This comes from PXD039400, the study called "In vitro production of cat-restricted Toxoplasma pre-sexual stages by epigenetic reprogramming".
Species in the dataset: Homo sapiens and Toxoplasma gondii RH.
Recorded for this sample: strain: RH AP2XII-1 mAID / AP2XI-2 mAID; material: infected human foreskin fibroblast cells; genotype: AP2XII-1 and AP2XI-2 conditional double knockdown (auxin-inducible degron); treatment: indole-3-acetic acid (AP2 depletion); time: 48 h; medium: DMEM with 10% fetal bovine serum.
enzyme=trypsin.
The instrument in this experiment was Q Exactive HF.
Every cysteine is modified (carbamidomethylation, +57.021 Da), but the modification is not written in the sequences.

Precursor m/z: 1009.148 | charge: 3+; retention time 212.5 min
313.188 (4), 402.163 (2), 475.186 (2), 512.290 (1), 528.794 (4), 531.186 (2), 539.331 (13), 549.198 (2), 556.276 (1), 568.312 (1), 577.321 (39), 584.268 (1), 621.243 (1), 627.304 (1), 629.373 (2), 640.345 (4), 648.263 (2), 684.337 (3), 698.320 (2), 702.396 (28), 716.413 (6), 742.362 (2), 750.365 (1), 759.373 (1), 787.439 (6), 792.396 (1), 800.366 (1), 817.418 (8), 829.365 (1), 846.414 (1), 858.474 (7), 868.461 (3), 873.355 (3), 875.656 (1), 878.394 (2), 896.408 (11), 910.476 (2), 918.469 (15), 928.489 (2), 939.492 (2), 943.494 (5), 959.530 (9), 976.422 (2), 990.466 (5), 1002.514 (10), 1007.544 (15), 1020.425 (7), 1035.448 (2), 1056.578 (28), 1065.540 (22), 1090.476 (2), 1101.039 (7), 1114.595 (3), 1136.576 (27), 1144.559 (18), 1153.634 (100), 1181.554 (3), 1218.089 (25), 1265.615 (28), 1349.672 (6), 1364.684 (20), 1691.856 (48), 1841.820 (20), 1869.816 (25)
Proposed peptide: SGDAAM[Oxidation]VNMEPSKPMVVEAFTDYPPLGR, firm
Modified residues: oxidation on M6
Formula: C131H205N33O43S3
Calculated mass: 3024.4031 Da
Intensity explained: 38%
Bond coverage: 14 of 27
Protein: Elongation factor 1-alpha (BN1205_013060, A0A0F7US18)
Position in protein: 382-409
Taxon: Toxoplasma gondii
Order not fixed by the main ion series: S1-A5, N8-E10, P11-S12, P14-V16, P24-R28
Fragment annotation: 539.33 = y5, 702.40 = y6, 817.42 = y7, 918.47 = y8, 1065.54 = y9, 1136.58 = y10, 1265.62 = y11, 1364.68 = y12, 1691.86 = y15, 910.48 = y16²⁺, 1002.51 = y18²⁺, 402.16 = b5, 549.20 = b6, 648.26 = b7, 531.19 = b6-H2O, 584.27 = b7-CH4SO, 313.19 = int PSK, 640.35 = int PSKPMV
Looks chimeric with: LMDDLFSGCERPADYVPPTAASAVAAAAR, charge 3, m/z 1008.15; its peaks: 475.19 = b4, 629.37 = y7, 787.44 = y9, 858.47 = y10, 959.53 = y11, 1056.58 = y12, 1153.63 = y13, 1869.82 = b16